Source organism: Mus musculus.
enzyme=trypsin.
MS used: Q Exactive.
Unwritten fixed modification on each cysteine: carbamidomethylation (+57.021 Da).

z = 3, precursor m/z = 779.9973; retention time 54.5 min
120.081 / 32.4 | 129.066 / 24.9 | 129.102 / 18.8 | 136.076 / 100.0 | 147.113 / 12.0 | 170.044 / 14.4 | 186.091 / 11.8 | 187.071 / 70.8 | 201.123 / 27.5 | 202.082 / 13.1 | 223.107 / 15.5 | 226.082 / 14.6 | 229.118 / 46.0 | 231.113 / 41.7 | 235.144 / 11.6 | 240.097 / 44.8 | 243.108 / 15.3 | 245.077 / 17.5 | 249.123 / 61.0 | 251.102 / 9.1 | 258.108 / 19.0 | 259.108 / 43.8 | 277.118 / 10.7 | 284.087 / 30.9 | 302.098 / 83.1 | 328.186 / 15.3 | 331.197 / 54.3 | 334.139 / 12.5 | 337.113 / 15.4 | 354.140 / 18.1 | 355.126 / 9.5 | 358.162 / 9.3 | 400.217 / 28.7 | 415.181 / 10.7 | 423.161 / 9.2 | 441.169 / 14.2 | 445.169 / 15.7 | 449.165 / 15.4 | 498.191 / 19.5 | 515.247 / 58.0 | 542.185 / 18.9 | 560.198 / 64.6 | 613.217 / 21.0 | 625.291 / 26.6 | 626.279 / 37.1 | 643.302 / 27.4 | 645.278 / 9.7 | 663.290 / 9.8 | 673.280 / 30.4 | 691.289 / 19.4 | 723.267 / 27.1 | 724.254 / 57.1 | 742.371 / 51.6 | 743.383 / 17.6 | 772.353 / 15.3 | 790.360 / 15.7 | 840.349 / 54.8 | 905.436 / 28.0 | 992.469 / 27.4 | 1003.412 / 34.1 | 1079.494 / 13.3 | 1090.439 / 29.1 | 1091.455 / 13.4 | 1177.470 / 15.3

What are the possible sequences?
EFGEDLVEQNSSYVQDS[+79.9663]PSK, near certain

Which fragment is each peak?
136.08 (immonium Y) | 302.10 (internal-GED) | 187.07 (internal-GE) | 560.20 (b5-H2O) | 249.12 (a2) | 515.25 (y5-H3PO4) | 724.25 (y6-NH3) | 840.35 (y7) | 331.20 (y3) | 742.37 (y7-H3PO4) | 229.12 (internal-DL) | 240.10 (internal-EQ-H2O) | 259.11 (b2-H2O) | 1003.41 (y8) | 120.08 (immonium F) | 284.09 (internal-GED-H2O) | 673.28 (b6-H2O) | 1090.44 (y9) | 400.22 (y4-H3PO4) | 905.44 (y8-H3PO4) | 201.12 (internal-DL-CO) | 643.30 (y6-H3PO4) | 992.47 (y9-H3PO4) | 723.27 (y6-H2O) | 613.22 (y5) | 498.19 (y4) | 691.29 (b6) | 258.11 (internal-EQ) | 129.10 (y1-H2O) | 245.08 (internal-ED) | 790.36 (b7) | 445.17 (b4-H2O) | 223.11 (internal-SY-CO) | 449.17 (internal-FGED) | 243.11 (internal-QN) | 772.35 (b7-H2O) | 328.19 (internal-DLV) | 1177.47 (y10) | 1079.49 (y10-H3PO4) | 202.08 (internal-NS) | 334.14 (b3) | 147.11 (y1) | 277.12 (b2) | 415.18 (internal-GEDL) | 358.16 (internal-EDL) | 251.10 (internal-SY)

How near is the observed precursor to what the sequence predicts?
The calculated m/z comes out at 779.9968, for an error of +0.6 ppm.

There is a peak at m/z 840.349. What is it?
For m/z 840.349, the assignment is y7: the last 7 residues (VQDSPSK), charge 1+.

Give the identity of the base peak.
m/z 136.076 is due to immonium Y, that is, the immonium ion of tyrosine.

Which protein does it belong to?
mRNA cap guanine-N(7) methyltransferase (Rnmt, Q9D0L8), residues 48 to 67.